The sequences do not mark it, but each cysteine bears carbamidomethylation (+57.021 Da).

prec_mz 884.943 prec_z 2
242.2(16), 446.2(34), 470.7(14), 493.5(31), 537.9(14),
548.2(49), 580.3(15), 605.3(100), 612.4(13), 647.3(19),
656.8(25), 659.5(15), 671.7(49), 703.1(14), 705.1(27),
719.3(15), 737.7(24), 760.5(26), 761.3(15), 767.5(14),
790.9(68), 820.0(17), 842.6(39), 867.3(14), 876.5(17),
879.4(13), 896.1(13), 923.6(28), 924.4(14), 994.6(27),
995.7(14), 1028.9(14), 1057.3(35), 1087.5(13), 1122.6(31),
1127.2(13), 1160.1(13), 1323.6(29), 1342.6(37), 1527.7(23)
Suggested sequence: LQNAGYQAYLVGGCVR, probability 0.99
Formula: C77H121N23O23S; Share of listed intensity explained: 35%; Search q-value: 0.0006; Residues whose order the peaks leave open: L1-Q2, N3-A4, G5-Y6, L10-V11, G12-R16
Annotation: {"y5+": 548.2, "y7+": 760.5, "y8+": 923.6, "y9+": 994.6, "y10+": 1122.6, "y12+": 1342.6, "y12++": 671.7, "y14+": 1527.7, "b2+": 242.2, "y6+ or b6+": 647.3, "y7+ 13C": 761.3, "y8+ 13C": 924.4, "y9+ 13C": 995.7}

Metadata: Peptides were generated by digestion with trypsin. Mass spectrometer Orbitrap Fusion, fragmentation HCD. Fragment masses are of low resolution, good to about 0.5 m/z.